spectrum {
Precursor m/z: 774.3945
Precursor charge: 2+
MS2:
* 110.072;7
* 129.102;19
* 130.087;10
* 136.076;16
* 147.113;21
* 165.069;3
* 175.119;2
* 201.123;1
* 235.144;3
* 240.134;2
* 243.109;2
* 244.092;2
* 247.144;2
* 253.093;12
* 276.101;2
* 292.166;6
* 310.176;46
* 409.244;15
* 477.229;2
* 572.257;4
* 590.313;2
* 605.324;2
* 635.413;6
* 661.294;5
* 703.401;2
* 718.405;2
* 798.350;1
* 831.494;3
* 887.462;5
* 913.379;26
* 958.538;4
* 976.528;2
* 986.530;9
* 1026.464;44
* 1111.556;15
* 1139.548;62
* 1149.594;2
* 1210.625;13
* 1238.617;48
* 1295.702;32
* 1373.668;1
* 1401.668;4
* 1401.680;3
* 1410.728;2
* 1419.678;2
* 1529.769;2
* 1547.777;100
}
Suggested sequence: HDYRPEDLIVYK
Match confidence: 0.99
Close rivals: nothing close
Modified residues: none | Formula: C71H106N18O21 | Error: -2.3 ppm | Intensity explained: 89% | Bond coverage: 9 of 11 | Order taken from the database: Y3-R4, P5-E6
Annotation: y1 at 147.11, y2 at 310.18, y3 at 409.24, y5 at 635.41, y8 at 976.53, y10 at 1295.70, y11 at 1410.73, b2 at 253.09, b4 at 572.26, b6 at 798.35, b7 at 913.38, b8 at 1026.46, b9 at 1139.55, b10 at 1238.62, b11 at 1401.68, y1-H2O at 129.10, y1-NH3 at 130.09, y2-H2O at 292.17, a9 at 1111.56, a10 at 1210.63, precursor at 1547.78, imm. H at 110.07, imm. Y at 136.08

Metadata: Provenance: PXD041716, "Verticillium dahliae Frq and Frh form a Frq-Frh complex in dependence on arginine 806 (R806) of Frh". Organism of origin: Verticillium dahliae JR2. The sample: strain: JR2; material: mycelium; medium: simulated xylem medium; time: 2 days; extract: GFP pull-down eluate. Protease for the digest: trypsin. Instrument | Q Exactive HF. Charge deconvolution was applied to those fragments whose charge was readable.